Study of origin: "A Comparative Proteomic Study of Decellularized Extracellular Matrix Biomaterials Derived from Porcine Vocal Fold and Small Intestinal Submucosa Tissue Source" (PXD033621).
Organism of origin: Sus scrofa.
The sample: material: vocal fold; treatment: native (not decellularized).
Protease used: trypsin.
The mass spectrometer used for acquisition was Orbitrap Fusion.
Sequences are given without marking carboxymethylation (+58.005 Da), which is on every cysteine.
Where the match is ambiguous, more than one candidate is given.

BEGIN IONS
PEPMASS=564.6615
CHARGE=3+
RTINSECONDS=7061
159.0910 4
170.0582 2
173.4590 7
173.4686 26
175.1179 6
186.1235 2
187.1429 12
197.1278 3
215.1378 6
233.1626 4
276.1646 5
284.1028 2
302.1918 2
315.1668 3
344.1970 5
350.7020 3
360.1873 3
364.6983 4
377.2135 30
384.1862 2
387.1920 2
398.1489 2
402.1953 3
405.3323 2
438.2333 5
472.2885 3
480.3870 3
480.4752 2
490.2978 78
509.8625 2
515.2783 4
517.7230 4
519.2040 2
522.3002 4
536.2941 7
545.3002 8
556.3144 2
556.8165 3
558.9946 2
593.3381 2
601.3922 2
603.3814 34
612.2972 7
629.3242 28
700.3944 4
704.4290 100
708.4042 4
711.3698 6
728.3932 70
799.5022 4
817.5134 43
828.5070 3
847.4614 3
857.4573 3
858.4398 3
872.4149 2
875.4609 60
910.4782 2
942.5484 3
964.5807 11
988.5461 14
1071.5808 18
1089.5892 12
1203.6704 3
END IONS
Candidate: KGTDLNVFITILTTR
Posterior probability: 0.99
Theoretical neutral mass: 1690.9618 Da | Precursor error: +0.5 ppm | Matched intensity: 86% | Observed mass: 1690.963 Da | Order not fixed by the main ion series: K1-G2, T3-D4
Ions assigned: 175.1179 y1; 186.1235 b2; 187.1429 internal IT-CO; 197.1278 internal IT-H2O; 215.1378 internal IT; 276.1646 y2; 302.1918 y5++; 315.1668 b6++; 360.1873 y3-NH3; 364.6983 b7++; 377.2135 y3; 384.1862 b4-H2O; 402.1953 b4; 438.2333 b8++; 472.2885 y4-H2O; 490.2978 y4; 515.2783 b5; 536.2941 b10-H2O++; 545.3002 b10++; 603.3814 y5; 612.2972 b6-NH3; 629.3242 b6; 700.3944 b13-NH3++; 704.4290 y6; 711.3698 b7-NH3; 728.3932 b7; 799.5022 y7-H2O; 817.5134 y7; 847.4614 a8; 857.4573 b8-H2O; 858.4398 b8-NH3; 875.4609 b8; 964.5807 y8; 988.5461 b9; 1071.5808 b10-H2O; 1089.5892 b10